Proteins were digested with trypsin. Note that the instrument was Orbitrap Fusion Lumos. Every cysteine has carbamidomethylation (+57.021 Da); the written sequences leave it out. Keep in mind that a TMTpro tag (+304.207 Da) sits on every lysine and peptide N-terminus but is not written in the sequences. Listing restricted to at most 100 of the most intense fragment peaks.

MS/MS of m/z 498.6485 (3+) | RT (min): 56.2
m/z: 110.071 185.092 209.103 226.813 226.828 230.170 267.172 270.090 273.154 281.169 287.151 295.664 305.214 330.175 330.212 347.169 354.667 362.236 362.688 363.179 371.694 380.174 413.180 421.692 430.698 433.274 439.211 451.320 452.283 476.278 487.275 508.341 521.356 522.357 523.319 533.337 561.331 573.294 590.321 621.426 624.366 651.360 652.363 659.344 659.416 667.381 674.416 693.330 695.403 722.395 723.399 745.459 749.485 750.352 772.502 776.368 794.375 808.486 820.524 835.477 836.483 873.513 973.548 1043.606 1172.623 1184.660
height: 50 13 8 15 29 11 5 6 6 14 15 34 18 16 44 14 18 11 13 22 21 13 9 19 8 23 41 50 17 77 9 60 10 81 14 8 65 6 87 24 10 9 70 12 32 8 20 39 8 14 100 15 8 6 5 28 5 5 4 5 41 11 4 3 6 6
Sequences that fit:
#1 QQLAQLGK, probability 99%
Chemical formula: C54[13C]14H118N14[15N]4O18
Calculated mass: 1492.9223 Da
Mass error: +0.9 ppm
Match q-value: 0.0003
Measured neutral mass: 1492.924 Da
Order not shown by the fragments: none
Fragment ions: 451.32 y1 +K, 508.34 y2 +G, 621.43 y3 +L, 749.49 y4 +Q, 820.52 y5 +A, 433.27 b1 +Q, 561.33 b2 +Q, 674.42 b3 +L, 745.46 b4 +A, 873.51 b5 +Q, 533.34 a2, 305.21 cleaved tag
Apparently also in the isolation window: FAEAIHAK, charge 3, m/z 498.97; its peaks: 522.36 y2, 523.32 b2, 652.36 b3, 659.42 y3, 723.40 b4, 772.50 y4, 836.48 b5, 973.55 b6